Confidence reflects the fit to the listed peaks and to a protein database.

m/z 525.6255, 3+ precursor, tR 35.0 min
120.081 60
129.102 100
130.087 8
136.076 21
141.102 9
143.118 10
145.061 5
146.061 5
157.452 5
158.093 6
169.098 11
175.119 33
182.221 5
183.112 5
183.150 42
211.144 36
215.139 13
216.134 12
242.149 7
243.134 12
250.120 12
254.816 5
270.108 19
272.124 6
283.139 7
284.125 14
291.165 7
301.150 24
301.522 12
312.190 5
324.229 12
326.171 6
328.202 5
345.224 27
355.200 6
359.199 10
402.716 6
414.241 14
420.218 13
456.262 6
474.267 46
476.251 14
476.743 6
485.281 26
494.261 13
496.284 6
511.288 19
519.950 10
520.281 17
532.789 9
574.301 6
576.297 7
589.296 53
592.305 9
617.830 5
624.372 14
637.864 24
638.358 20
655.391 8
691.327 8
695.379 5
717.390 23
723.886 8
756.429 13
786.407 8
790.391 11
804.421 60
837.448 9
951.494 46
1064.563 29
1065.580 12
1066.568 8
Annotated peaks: y1 +R 175.119, y3 +GI 345.224, y4 +E 474.267, y5 +D 589.296, y6 +K 717.390, y6^2+ 359.199, y7 +S 804.421, y7^2+ 402.716, y8 +F 951.494, y8^2+ 476.251, y9 +L 1064.563, y9^2+ 532.789, y11^2+ +PI 637.864, y12^2+ +D 695.379, y13^2+ +G 723.886, b3 +KGD 301.150, b5 +PI 511.288, b6 +L 624.372, y1-17 158.093, y3-17 328.202, y4-18 456.262, y7-18 786.407, b2-17 169.098, b3-18 283.139, b3-17 284.125, b5-17 494.261, b9-17^2+ 485.281, p-17^3+ 519.950, int(PI-28) 183.150, int(PI) 211.144, int(SK) 216.134, int(GDP) 270.108, int(PIL) 324.229, int(DPI) 326.171, F immonium 120.081, p-17^3+ iso1 520.281
Candidate sequences:
1. KGDPILFSKDEGIR - 0.99
PTMs: none
Chemical formula: C70H115N19O22
Calculated monoisotopic mass: 1573.8464 Da
Bonds covered: 11 of 13
Organism: Streptomyces peucetius
Neutral mass: 1573.855 Da
Residues the ladder does not order: P4-I5, G12-I13

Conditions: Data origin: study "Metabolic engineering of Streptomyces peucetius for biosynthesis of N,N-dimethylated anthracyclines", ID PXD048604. The origin of the sample is Streptomyces peucetius subsp. caesius. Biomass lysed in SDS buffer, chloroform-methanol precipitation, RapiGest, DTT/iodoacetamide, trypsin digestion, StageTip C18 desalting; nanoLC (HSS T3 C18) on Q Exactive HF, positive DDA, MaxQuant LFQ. Digestion: trypsin. Acquired on Q Exactive HF with HCD.